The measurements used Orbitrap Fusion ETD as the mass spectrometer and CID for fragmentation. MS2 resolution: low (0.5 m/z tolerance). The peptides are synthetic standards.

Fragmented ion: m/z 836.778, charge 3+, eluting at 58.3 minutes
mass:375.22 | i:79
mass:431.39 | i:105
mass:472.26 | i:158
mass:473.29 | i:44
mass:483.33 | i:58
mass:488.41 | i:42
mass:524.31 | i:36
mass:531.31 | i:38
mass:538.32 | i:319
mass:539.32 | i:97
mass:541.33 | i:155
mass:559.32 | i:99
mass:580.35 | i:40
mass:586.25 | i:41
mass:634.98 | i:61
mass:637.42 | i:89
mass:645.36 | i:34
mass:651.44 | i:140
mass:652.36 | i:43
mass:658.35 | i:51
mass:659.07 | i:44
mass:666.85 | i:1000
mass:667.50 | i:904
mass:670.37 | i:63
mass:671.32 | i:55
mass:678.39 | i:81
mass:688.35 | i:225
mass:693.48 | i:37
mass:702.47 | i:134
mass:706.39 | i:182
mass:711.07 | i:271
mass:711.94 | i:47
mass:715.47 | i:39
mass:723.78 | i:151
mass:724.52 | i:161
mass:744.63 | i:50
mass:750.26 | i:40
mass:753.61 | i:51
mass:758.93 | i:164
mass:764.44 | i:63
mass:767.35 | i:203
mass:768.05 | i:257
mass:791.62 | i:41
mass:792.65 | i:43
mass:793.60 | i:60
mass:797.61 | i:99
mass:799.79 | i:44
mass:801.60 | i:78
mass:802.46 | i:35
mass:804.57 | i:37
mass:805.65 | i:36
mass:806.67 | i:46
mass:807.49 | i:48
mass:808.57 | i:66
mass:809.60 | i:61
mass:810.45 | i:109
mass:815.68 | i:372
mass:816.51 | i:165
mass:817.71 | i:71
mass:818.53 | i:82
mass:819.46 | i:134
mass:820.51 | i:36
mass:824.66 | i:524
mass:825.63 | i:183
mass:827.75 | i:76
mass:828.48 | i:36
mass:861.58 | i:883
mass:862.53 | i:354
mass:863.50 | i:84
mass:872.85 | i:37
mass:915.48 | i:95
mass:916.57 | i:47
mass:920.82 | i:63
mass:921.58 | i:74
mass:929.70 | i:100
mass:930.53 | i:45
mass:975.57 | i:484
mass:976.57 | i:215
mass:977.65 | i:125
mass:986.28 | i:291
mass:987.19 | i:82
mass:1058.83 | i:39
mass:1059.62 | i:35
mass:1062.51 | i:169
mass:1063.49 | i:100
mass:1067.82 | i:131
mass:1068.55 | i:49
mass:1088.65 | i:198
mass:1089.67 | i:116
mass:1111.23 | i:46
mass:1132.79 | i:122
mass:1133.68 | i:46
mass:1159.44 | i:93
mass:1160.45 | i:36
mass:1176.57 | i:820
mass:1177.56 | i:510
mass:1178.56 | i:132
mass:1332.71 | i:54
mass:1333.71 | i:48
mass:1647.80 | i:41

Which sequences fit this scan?
MLSLFHSVFNPM(+15.99)LNPLIYSLR
Certainty: 0.99

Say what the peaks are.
{"y3": 375.22, "y4": 538.32, "y5": 651.44, "y6": 764.44, "y7": 861.58, "y7++": 431.39, "y8": 975.57, "y8++": 488.41, "y9": 1088.65, "y11": 1332.71, "y11++": 666.85, "y12++": 723.78, "y13++": 797.61, "y19++": 1132.79, "b8": 915.48, "b9": 1062.51, "b10": 1176.57, "b11++": 637.42, "b12++": 711.07, "b13++": 767.35, "b14": 1647.80, "b14++": 824.66, "b15++": 872.85, "b16++": 929.70, "b17++": 986.28, "b18++": 1067.82, "b19++": 1111.23, "b14-H2O++": 815.68, "y4 isotope": 539.32, "y5 isotope": 652.36, "y7 isotope": 862.53, "b8 isotope": 916.57, "y8 isotope": 976.57, "b9 isotope": 1063.49, "y9 isotope": 1089.67, "b10 isotope": 1177.56, "y11 isotope": 1333.71}

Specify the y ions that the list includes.
y3, y4, y5, y6, y7, y8, y9, y11, y12, y13 and y19.

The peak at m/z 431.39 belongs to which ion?
m/z 431.39 is y7++: the last 7 residues (PLIYSLR), charge 2+.